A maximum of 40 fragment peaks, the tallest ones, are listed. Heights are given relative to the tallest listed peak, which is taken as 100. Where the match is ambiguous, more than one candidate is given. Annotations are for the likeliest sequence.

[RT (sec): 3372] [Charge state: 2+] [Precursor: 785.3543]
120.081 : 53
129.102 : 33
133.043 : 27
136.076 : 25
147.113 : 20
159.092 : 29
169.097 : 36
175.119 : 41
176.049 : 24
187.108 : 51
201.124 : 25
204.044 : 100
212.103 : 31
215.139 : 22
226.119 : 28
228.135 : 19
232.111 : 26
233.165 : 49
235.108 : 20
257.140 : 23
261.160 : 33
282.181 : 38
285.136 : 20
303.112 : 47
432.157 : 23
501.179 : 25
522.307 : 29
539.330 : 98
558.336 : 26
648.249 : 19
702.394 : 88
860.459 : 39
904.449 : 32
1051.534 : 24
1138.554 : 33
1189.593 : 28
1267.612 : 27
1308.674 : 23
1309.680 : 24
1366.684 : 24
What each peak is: 120.081 [imm(F)] | 133.043 [imm(C(cam))] | 136.076 [imm(Y)] | 175.119 [y1+] | 176.049 [a1+] | 204.044 [b1+] | 235.108 [internal SF] | 303.112 [b2+] | 432.157 [b3+] | 501.179 [b4-H2O+] | 522.307 [y5-NH3+] | 539.330 [y5+] | 648.249 [b5-H2O+] | 702.394 [y6+] | 904.449 [y8+] | 1051.534 [y9+] | 1138.554 [y10+] | 1267.612 [y11+] | 1366.684 [y12+]
Rank 1: [+43.0058]-C[+57.0215]VESFSDYPPLGR (99%)
PTMs: carbamylation on the N-terminus and carbamidomethylation on C1

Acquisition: Sample source (organism): Homo sapiens. Fragmented using HCD.